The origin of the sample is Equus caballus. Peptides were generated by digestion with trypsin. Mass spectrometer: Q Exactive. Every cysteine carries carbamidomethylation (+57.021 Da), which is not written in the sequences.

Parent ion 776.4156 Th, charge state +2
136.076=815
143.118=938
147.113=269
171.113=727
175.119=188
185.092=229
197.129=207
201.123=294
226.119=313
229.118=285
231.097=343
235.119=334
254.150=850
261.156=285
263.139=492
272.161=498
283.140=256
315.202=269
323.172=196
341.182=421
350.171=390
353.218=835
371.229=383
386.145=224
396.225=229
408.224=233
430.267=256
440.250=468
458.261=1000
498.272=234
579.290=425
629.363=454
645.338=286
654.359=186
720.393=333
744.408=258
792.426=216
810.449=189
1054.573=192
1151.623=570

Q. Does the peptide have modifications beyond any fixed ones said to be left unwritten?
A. Nope.

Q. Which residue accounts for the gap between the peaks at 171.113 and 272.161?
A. Delta = 101.048; match: threonine (T) (residue mass 101.048).

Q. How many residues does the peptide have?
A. Peptide length = 14 residues.

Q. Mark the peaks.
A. a(2) at 143.118, y(1) at 147.113, b(2) at 171.113, b(3)-H2O at 254.150, y(2) at 261.156, b(3) at 272.161, y(3) at 408.224, int. PPFGV at 498.272, int. PPFGVF at 645.338, y(5) at 654.359, y(7) at 810.449, y(9) at 1054.573, y(10) at 1151.623

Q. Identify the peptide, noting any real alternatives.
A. GITEPPFGVFVFNK
Certainty: firm, 98%
Alternatives: none found